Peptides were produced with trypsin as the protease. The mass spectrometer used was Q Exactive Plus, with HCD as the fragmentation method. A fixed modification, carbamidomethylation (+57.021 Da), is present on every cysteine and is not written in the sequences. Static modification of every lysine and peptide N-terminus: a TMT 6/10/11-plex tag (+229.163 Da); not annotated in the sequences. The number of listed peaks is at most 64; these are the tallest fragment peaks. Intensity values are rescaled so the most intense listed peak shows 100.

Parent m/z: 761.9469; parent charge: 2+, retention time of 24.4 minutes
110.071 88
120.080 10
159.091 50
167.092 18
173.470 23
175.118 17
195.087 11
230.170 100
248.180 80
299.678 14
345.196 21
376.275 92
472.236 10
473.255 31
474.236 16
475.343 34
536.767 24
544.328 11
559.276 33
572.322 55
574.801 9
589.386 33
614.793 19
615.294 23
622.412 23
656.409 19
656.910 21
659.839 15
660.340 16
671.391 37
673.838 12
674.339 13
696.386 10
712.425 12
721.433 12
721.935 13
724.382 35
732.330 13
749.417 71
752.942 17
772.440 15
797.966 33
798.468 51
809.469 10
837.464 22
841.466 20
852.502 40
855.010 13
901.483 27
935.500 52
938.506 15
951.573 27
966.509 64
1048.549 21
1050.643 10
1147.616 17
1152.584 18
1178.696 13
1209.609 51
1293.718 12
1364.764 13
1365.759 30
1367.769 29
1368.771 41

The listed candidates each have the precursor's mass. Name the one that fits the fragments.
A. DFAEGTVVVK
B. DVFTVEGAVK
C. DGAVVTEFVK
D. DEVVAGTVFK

DGAVVTEFVK (C). b and y ions matched: 6 for A, 6 for B, 15 for C and 7 for D.

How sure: 99%
Assigned peaks:
120.080,immonium F
230.170,tag ion
345.196,b1
376.275,y1
473.255,b3
475.343,y2
544.328,a4
572.322,b4
622.412,y3
671.391,b5
752.942,parent-H2O++
772.440,b6
852.502,y5
901.483,b7
951.573,y6
1048.549,b8
1050.643,y7
1147.616,b9
1178.696,y9